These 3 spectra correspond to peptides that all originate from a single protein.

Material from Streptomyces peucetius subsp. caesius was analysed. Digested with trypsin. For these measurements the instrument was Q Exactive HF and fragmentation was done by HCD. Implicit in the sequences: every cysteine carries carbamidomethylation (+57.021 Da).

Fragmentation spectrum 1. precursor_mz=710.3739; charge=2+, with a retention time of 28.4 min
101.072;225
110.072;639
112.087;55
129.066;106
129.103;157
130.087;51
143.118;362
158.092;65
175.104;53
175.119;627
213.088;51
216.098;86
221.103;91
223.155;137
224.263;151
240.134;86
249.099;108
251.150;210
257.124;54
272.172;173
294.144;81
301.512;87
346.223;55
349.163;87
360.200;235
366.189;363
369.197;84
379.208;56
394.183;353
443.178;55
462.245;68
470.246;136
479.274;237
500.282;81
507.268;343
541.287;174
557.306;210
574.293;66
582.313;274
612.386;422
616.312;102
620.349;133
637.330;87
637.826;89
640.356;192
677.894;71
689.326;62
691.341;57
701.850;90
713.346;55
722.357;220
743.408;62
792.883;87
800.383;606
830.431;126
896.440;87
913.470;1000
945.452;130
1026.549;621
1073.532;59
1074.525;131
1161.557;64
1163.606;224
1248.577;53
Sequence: GAQHLLCVATGHR (confidence 90%)
Fragment matches: 913.470 y8+ | 110.072 imm. H | 175.119 y1+ | 1026.549 y9+ | 800.383 y7+ | 366.189 a4+ | 394.183 b4+ | 507.268 b5+ | 582.313 y10++ | 479.274 a5+ | 101.072 a2+ | 1163.606 y10+ | 251.150 internal HL | 640.356 y6+ | 541.287 y5+ | 223.155 internal HL-CO | 470.246 y4+ | 620.349 b6+ | 129.066 b2+ | 701.850 precursor-NH3++ | 637.826 y11-NH3++ | 896.440 y8-NH3+ | 637.330 y11-H2O++ | 369.197 y3+ | 158.092 y1-NH3+ | 379.208 internal QHL | 112.087 imm. R-NH3 | 257.124 b3+

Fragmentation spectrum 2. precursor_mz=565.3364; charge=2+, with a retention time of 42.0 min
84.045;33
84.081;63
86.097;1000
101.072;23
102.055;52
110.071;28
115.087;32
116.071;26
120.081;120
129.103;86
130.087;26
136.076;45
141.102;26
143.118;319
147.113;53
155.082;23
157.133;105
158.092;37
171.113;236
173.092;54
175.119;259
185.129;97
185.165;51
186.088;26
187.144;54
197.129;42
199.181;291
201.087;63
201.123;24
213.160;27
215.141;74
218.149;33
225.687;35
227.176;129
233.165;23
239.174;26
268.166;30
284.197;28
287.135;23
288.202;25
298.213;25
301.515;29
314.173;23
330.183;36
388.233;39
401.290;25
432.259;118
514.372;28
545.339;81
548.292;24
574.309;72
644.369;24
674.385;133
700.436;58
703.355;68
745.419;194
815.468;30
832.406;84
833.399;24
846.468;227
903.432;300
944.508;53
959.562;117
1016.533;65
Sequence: AVLTAELGVTR (confidence 99%)
Fragment matches: 86.097 imm. L/I | 143.118 a2+ | 175.119 y1+ | 171.113 b2+ | 846.468 y8+ | 745.419 y7+ | 674.385 y6+ | 432.259 y4+ | 959.562 y9+ | 545.339 y5+ | 215.141 internal LT | 201.087 internal AE | 173.092 internal TA | 187.144 internal LT-CO | 102.055 imm. E | 185.165 internal VL-CO | 197.129 internal LT-H2O | 158.092 y1-NH3+ | 84.045 imm. E-H2O | 284.197 b3+ | 213.160 internal VL | 201.123 internal VT | 155.082 internal TA-H2O | 314.173 internal AEL

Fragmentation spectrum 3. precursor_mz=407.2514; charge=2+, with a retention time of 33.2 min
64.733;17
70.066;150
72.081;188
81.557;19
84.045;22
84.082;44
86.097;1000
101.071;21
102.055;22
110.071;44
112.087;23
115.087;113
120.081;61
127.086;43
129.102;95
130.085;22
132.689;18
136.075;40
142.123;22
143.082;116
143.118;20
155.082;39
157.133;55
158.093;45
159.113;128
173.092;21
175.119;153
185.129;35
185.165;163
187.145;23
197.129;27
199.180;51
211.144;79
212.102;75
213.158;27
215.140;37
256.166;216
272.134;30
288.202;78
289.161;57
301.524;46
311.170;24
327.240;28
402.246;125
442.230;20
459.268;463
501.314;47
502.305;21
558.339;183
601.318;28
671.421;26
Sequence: AALVGLGGR (confidence 99%)
Fragment matches: 86.097 imm. L/I | 459.268 y5+ | 256.166 b3+ | 72.081 imm. V | 558.339 y6+ | 175.119 y1+ | 402.246 y4+ | 143.082 b2+ | 115.087 a2+ | 289.161 y3+ | 157.133 internal AL-CO | 158.093 y1-NH3+ | 185.129 internal AL | 272.134 y3-NH3+ | 671.421 y7+ | 112.087 imm. R-NH3

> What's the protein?
ROK family protein (OGH68_04140, A0ABY6I177).

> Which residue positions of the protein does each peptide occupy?
AVLTAELGVTR (35-45), AALVGLGGR (102-110), GAQHLLCVATGHR (217-229).

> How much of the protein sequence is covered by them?
Residue count: 33 covered of 404 total (8%).